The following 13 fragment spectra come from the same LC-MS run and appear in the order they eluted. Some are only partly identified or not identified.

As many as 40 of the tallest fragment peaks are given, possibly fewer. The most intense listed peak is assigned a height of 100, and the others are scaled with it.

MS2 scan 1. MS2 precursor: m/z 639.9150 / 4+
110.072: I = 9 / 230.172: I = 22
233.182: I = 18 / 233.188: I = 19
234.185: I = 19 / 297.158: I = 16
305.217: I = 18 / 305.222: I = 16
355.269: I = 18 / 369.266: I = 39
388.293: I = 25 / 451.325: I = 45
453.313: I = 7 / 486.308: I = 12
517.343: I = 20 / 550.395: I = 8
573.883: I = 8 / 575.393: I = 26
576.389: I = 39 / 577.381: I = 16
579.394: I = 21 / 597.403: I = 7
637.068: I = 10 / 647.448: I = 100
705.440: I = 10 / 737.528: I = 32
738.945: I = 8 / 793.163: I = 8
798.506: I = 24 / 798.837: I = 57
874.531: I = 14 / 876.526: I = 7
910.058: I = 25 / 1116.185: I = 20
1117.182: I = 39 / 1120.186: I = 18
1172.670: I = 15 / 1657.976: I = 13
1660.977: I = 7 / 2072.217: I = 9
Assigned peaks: 451.325 y1 | 550.395 y2 | 647.448 y3 | 597.403 y5^2 | 705.440 y7^2 | 910.058 y11^2 | 737.528 b1 | 369.266 b1^2 | 453.313 b3^2 | 517.343 b4^2 | 573.883 b5^2 | 738.945 b8^2 | 637.068 b9^3 | 297.158 int. PAQ | 305.217 intact tag
ID: [TMTpro]-K[TMTpro]PAQLSENK[TMTpro]PVK[TMTpro] via the M+1 peak [confident, 99%]
Mods: a TMTpro tag on the N-terminus, a TMTpro tag on K1, a TMTpro tag on K9 and a TMTpro tag on K12
Molecular formula: C91[13C]28H203N21[15N]8O30
Bond coverage: 9 of 11
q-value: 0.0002
Taxon: Mus musculus

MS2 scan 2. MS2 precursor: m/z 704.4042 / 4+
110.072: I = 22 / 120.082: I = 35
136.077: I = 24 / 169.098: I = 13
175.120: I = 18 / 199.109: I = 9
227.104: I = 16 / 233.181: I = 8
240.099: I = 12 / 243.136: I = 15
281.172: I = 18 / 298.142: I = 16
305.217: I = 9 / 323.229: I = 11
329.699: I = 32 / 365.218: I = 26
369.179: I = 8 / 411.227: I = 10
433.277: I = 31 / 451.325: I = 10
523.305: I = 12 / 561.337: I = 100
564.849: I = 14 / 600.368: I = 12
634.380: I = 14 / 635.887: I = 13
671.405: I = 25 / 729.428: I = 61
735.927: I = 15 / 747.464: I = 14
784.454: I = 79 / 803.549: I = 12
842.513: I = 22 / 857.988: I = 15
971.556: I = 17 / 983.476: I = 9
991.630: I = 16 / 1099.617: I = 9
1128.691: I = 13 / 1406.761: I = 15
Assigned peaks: 175.120 y1 | 803.549 y4 | 991.630 y6 | 1128.691 y7 | 564.849 y7^2 | 600.368 y8^2 | 635.887 y9^2 | 671.405 y10^2 | 735.927 y11^2 | 784.454 y12^2 | 523.305 y12^3 | 857.988 y13^2 | 433.277 b1 | 561.337 b2 | 729.428 b4 | 842.513 b5 | 971.556 b6 | 1099.617 b7 | 169.098 int. PA | 199.109 int. TP | 227.104 int. PE | 243.136 int. LE | 298.142 int. PEA | 369.179 int. PEAA | 411.227 int. PALE | 110.072 H immonium | 120.082 F immonium | 305.217 intact tag
ID: [TMTpro]-QQPALEQFPEAAAHSTPVK[TMTpro]R via the M+1 peak [confident, 99%]
Mods: a TMTpro tag on the N-terminus and a TMTpro tag on K19
Molecular formula: C113[13C]14H203N31[15N]4O36
Bond coverage: 15 of 19
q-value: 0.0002

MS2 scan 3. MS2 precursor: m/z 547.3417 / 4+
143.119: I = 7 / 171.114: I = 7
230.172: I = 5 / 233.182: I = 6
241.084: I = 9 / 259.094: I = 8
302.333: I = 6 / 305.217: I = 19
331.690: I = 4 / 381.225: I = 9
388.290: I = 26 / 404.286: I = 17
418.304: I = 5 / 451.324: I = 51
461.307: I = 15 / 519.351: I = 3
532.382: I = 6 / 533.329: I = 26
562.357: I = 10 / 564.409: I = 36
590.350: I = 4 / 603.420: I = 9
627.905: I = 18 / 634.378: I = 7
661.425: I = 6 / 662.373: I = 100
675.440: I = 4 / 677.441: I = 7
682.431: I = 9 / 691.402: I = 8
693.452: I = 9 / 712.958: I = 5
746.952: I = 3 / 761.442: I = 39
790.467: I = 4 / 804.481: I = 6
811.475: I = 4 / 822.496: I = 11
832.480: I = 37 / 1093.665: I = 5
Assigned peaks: 451.324 y1 | 564.409 y2 | 693.452 y3 | 822.496 y4 | 627.905 y5^2 | 677.441 y6^2 | 712.958 y7^2 | 404.286 b1 | 533.329 b2 | 662.373 b3 | 761.442 b4 | 832.480 b5 | 682.431 b7^2 | 746.952 b8^2 | 811.475 b9^2 | 675.440 y3-H2O | 804.481 y4-H2O | 634.378 a3 | 143.119 int. VA-CO | 171.114 int. VA | 241.084 int. EE-H2O | 259.094 int. EE | 532.382 int. VK[TMTpro] | 562.357 int. K[TMTpro]E | 603.420 int. AVK[TMTpro] | 661.425 int. VK[TMTpro]E | 691.402 int. K[TMTpro]EE | 790.467 int. VK[TMTpro]EE | 305.217 intact tag
ID: [TMTpro]-VEEVAVK[TMTpro]EEIK[TMTpro] via the M+1 peak [confident, 99%]
Mods: a TMTpro tag on the N-terminus, a TMTpro tag on K7 and a TMTpro tag on K11
Molecular formula: C80[13C]21H172N16[15N]6O29
Bond coverage: 10 of 10
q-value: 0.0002
Taxon: Mus musculus

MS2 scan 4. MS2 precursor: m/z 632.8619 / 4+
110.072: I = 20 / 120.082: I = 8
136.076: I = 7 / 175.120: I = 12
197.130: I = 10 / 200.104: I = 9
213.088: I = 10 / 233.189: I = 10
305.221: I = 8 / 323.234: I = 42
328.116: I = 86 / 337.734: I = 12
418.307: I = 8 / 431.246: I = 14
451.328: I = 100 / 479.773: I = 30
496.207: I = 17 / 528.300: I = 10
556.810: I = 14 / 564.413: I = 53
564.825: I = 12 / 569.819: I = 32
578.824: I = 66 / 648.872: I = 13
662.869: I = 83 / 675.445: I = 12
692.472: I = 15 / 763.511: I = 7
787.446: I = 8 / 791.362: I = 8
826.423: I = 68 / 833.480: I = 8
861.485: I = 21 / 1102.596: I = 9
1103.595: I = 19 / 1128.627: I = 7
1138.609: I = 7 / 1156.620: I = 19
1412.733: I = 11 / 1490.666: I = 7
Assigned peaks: 451.328 y1 | 564.413 y2 | 692.472 y3 | 763.511 y4 | 861.485 b5 | 431.246 b5^2 | 479.773 b6^2 | 528.300 b7^2 | 578.824 b8^2 | 662.869 b10^2 | 826.423 b13^2 | 675.445 y3-NH3 | 569.819 b8-H2O^2 | 200.104 int. AQ | 213.088 int. PD | 328.116 int. PDD | 496.207 int. PAPDD
ID: [TMTpro]-REEAAPPTPAPDDLAQLK[TMTpro] via the M+1 peak [confident, 99%]
Mods: a TMTpro tag on the N-terminus and a TMTpro tag on K18
Molecular formula: C99[13C]14H185N25[15N]4O35
Bond coverage: 10 of 17
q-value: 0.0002
Taxon: Mus musculus

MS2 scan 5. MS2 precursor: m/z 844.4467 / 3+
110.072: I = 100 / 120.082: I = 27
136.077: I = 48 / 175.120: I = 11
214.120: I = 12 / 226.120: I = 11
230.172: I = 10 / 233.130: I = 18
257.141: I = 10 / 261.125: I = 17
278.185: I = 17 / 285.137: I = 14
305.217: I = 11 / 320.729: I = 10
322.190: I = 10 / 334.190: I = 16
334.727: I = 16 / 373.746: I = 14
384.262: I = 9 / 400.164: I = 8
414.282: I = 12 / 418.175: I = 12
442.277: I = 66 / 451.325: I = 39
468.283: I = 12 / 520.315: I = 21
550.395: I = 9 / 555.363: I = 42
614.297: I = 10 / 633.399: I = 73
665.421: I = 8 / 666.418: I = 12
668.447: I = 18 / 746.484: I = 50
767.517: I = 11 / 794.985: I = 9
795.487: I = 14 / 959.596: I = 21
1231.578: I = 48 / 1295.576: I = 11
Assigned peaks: 175.120 y1 | 322.190 y2 | 226.120 y3^2 | 1295.576 y10 | 520.315 b2 | 633.399 b3 | 746.484 b4 | 959.596 b6 | 1231.578 y10-CH4SO | 120.082 F immonium | 136.077 Y immonium | 305.217 intact tag
ID: [TMTpro]-TNLIVNYLPQNM[Oxidation]TQEEFR via the M+1 peak [probable, 85%]
Mods: a TMTpro tag on the N-terminus and oxidation on M12
Molecular formula: C105[13C]7H177N27[15N]2O35S
Bond coverage: 8 of 17
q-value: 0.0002
Taxon: Mus musculus

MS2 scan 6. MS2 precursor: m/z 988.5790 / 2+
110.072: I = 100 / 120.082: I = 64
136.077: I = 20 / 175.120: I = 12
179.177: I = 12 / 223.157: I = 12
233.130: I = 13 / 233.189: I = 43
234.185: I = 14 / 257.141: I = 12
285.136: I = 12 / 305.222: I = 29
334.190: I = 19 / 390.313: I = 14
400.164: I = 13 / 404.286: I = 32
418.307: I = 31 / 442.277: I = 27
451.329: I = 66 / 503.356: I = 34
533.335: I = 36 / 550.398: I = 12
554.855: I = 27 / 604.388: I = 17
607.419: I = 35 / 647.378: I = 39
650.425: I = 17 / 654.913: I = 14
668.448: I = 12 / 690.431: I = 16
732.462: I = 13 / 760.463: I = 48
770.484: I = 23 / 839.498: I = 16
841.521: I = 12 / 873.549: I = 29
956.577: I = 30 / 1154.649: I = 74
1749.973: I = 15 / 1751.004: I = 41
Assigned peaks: 451.329 y1 | 550.398 y2 | 607.419 y3 | 770.484 y4 | 841.521 y5 | 418.307 b1 | 533.335 b2 | 647.378 b3 | 760.463 b4 | 873.549 b5 | 390.313 a1 | 136.077 Y immonium | 305.222 intact tag
ID: [TMTpro]-LDNLLNM[Oxidation]AYGVK[TMTpro] via the M+1 peak [confident, 99%]
Mods: a TMTpro tag on the N-terminus, oxidation on M7 and a TMTpro tag on K12
Molecular formula: C76[13C]14H149N17[15N]4O25S
Bond coverage: 10 of 11
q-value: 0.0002

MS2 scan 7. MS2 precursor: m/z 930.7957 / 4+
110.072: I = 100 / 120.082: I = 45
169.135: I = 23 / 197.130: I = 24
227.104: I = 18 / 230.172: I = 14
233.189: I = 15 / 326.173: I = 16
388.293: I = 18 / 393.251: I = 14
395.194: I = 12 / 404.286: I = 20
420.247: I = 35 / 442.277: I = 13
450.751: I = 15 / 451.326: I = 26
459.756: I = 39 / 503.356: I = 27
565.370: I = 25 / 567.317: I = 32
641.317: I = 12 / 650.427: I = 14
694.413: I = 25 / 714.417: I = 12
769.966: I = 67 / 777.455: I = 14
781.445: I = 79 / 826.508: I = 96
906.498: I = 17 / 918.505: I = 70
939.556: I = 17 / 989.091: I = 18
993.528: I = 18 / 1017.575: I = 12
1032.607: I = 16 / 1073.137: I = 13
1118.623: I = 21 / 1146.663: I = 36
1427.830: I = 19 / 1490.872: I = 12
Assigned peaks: 451.326 y1 | 565.370 y2 | 694.413 y3 | 781.445 y4 | 918.505 y5 | 459.756 y5^2 | 1017.575 y6 | 1118.623 y7 | 1427.830 y10 | 714.417 y10^2 | 420.247 b1 | 567.317 b2 | 777.455 b4 | 906.498 b5 | 993.528 b6 | 769.966 b8^2 | 826.508 b9^2 | 939.556 b11^2 | 989.091 b12^2 | 1032.607 b13^2 | 1146.663 b15^2 | 450.751 y5-H2O^2 | 1073.137 b14-H2O^2 | 169.135 int. PV-CO | 197.130 int. PV | 227.104 int. PE | 326.173 int. PEV | 641.317 int. PEVSVE | 110.072 H immonium | 120.082 F immonium
ID: [TMTpro]-DFPLESIK[TMTpro]LPEVSVEPVLTVHSENK[TMTpro] via the M+1 peak [confident, 99%]
Mods: a TMTpro tag on the N-terminus, a TMTpro tag on K8 and a TMTpro tag on K25
Molecular formula: C151[13C]21H279N33[15N]6O50
Bond coverage: 18 of 24
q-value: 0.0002
Taxon: Mus musculus

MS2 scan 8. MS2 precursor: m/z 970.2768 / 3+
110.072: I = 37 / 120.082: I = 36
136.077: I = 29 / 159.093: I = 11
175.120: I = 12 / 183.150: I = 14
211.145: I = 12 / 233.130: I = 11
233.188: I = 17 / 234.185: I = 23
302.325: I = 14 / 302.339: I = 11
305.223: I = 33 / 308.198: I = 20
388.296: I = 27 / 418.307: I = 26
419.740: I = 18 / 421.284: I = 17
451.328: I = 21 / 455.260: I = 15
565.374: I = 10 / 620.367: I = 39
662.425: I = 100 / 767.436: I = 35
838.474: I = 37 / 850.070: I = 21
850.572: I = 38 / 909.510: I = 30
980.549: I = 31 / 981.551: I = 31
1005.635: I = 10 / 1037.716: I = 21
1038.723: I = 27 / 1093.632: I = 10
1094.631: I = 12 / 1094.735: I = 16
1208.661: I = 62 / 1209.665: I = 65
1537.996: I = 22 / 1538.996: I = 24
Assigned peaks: 451.328 y1 | 565.374 y2 | 662.425 y3 | 1094.735 y4 | 850.070 y10^2 | 418.307 b1 | 620.367 b3 | 767.436 b4 | 838.474 b5 | 909.510 b6 | 980.549 b7 | 1093.632 b8 | 1208.661 b9 | 183.150 int. PL-CO | 211.145 int. PL | 308.198 int. PPL | 421.284 int. PPLL | 120.082 F immonium | 850.572 y10^2+i | 981.551 b7+i | 1094.631 b8+i | 1209.665 b9+i
ID: [TMTpro]-LSDFAAALDPPLLIAK[TMTpro]PNK[TMTpro] via the M+2 peak [confident, 99%]
Mods: a TMTpro tag on the N-terminus, a TMTpro tag on K16 and a TMTpro tag on K19
Molecular formula: C117[13C]21H227N25[15N]6O35
Bond coverage: 12 of 18
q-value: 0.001

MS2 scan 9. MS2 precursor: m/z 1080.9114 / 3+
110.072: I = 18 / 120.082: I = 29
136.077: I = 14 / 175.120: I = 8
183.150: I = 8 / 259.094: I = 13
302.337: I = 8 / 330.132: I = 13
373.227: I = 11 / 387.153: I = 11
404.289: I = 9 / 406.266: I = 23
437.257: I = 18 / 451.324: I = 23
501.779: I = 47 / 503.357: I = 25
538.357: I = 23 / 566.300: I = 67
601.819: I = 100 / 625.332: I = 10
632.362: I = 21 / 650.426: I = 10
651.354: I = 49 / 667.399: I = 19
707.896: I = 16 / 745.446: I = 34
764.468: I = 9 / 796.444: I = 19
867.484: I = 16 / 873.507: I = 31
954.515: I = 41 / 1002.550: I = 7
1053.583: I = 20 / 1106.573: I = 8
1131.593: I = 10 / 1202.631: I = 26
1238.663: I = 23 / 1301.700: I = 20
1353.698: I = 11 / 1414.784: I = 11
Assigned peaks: 451.324 y1 | 538.357 y2 | 667.399 y3 | 796.444 y4 | 867.484 y5 | 954.515 y6 | 1053.583 y7 | 1238.663 y9 | 1353.698 y10 | 406.266 b1 | 632.362 b3 | 745.446 b4 | 873.507 b5 | 1002.550 b6 | 1131.593 b7 | 1202.631 b8 | 1301.700 b9 | 1414.784 b10 | 259.094 int. EE | 330.132 int. EEA | 387.153 int. QEE
ID: [TMTpro]-TPEIQEEAVLMVLEN[Deamidated]GQVSAEESK[TMTpro] via the M+1 peak [probable, 90%]
Mods: a TMTpro tag on the N-terminus, deamidation on N15 and a TMTpro tag on K24
Molecular formula: C127[13C]14H233N29[15N]4O50S
Bond coverage: 18 of 23
Taxon: Mus musculus

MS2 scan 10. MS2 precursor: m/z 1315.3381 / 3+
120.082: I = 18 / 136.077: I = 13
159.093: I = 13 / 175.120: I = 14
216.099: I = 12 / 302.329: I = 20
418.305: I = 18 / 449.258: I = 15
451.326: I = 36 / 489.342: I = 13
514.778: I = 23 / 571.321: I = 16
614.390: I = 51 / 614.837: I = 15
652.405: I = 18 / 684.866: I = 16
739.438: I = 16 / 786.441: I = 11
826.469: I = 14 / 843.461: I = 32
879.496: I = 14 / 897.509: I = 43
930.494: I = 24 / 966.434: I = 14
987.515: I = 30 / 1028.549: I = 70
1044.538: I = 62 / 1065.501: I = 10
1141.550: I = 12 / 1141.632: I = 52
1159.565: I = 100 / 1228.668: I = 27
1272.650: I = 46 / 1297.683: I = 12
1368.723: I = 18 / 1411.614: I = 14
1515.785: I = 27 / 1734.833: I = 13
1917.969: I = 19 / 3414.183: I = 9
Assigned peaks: 451.326 y1 | 614.390 y2 | 786.441 y4 | 843.461 y5 | 930.494 y6 | 987.515 y7 | 1159.565 y9 | 1272.650 y10 | 418.305 b1 | 489.342 b2 | 652.405 b3 | 739.438 b4 | 826.469 b5 | 897.509 b6 | 1044.538 b7 | 1141.550 y9-H2O | 879.496 b6-H2O | 216.099 int. SQ | 120.082 F immonium | 136.077 Y immonium
ID: [TMTpro]-LAYSSAM[Oxidation]LSSAESSLDFSQSSSLLN[Deamidated]GGSGGDYK[TMTpro] via the M+2 peak [probable, 90%]
Mods: a TMTpro tag on the N-terminus, oxidation on M7, deamidation on N25 and a TMTpro tag on K33
Molecular formula: C156[13C]14H267N37[15N]4O63S
Bond coverage: 15 of 32
Taxon: Mus musculus

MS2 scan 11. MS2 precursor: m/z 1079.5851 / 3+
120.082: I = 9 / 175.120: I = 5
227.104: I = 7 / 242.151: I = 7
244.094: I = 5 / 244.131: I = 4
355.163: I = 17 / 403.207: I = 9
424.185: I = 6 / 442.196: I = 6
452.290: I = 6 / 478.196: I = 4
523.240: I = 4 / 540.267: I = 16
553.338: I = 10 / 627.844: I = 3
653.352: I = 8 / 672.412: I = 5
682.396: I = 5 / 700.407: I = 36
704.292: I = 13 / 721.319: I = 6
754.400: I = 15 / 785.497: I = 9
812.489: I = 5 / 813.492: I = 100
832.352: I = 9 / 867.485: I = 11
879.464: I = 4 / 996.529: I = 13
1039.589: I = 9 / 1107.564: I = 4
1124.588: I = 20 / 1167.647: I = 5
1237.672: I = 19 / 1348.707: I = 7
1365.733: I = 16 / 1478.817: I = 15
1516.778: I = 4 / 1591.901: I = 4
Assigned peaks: 175.120 y1 | 403.207 y3 | 540.267 y4 | 653.352 y5 | 754.400 y6 | 867.485 y7 | 996.529 y8 | 1124.588 y9 | 1237.672 y10 | 1365.733 y11 | 1478.817 y12 | 1591.901 y13 | 452.290 b1 | 553.338 b2 | 700.407 b3 | 813.492 b4 | 1039.589 b6 | 1167.647 b7 | 1516.778 b10 | 523.240 y4-NH3 | 1107.564 y9-NH3 | 1348.707 y11-NH3 | 682.396 b3-H2O | 672.412 a3 | 785.497 a4 | 227.104 int. PE | 242.151 int. QL | 244.094 int. DQ | 355.163 int. PEQ | 442.196 int. PEQS | 478.196 int. QSFD | 704.292 int. PEQSFD | 120.082 F immonium
ID: [TMTpro]-FTFIPEQSFDQLLQLQEITLHNNR via the M+1 peak [confident, 99%]
Mods: a TMTpro tag on the N-terminus
Molecular formula: C141[13C]7H228N36[15N]2O43
Bond coverage: 19 of 23
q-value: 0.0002
Taxon: Mus musculus

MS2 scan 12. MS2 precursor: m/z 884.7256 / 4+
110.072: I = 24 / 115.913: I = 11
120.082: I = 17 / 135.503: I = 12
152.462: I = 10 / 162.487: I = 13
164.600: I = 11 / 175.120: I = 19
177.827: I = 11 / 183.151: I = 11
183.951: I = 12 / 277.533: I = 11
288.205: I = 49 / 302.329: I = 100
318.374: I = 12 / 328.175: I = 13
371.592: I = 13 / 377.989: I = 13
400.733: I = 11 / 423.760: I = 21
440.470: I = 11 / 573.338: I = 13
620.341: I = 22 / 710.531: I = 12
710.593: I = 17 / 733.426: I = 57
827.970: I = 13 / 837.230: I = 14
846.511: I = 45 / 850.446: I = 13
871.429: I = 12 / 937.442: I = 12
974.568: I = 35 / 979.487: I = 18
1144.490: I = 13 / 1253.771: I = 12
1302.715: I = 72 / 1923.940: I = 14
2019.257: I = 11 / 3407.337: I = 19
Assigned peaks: 175.120 y1 | 288.205 y2 | 573.338 y5 | 850.446 y7 | 979.487 y8 | 1302.715 y11 | 620.341 b2 | 733.426 b3 | 846.511 b4 | 974.568 b5
ID: [TMTpro]-WELLQQVNTSTGTNNLEPLLENYIGDLR via the M+1 peak [likely, 70%]; [TMTpro]-WELLQQVN[Deamidated]TSTGTNNLEPLLENYIGDLR [unlikely, 5%]; [TMTpro]-WELLQQVNTSTGTNN[Deamidated]LEPLLENYIGDLR [unlikely, 5%]; [TMTpro]-WELLQQVNTSTGTN[Deamidated]NLEPLLENYIGDLR [unlikely, 5%]

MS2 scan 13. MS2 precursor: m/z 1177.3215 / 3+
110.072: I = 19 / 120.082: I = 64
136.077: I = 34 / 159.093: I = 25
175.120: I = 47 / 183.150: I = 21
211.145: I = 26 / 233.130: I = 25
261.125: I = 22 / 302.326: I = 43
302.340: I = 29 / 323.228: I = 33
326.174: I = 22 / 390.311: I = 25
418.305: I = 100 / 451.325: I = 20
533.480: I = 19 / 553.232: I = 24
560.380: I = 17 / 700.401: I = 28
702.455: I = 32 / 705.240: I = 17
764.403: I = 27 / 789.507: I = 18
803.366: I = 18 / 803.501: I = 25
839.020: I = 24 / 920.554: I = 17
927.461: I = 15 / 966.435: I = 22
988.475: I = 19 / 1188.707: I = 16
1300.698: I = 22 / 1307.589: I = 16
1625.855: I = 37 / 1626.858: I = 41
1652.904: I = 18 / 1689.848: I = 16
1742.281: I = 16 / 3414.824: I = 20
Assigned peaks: 175.120 y1 | 764.403 y6 | 1689.848 y14 | 418.305 b1 | 560.380 b5^2 | 803.501 b9^2 | 839.020 b10^2 | 920.554 b11^2 | 700.401 y6-CH4SO | 1300.698 y11-CH4SO | 1625.855 y14-CH4SO | 326.174 int. PLD | 702.455 int. PTAK[TMTpro] | 120.082 F immonium | 136.077 Y immonium | 159.093 W immonium | 1626.858 y14-CH4SO+i
ID: [TMTpro]-IPTAK[TMTpro]PELFAYPLDWSIVDSILM[Oxidation]ER via the M+1 peak [probable, 90%]
Mods: a TMTpro tag on the N-terminus, a TMTpro tag on K5 and oxidation on M23
Molecular formula: C152[13C]14H260N32[15N]4O45S
Bond coverage: 7 of 24
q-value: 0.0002
Taxon: Mus musculus

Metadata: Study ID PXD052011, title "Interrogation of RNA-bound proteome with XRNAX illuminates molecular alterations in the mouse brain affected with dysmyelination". In terms of species, the sample is from Mus musculus. Sample conditions: material: whole brain. Digestion: trypsin. Fragmentation by HCD; spectra measured on Q Exactive HF-X.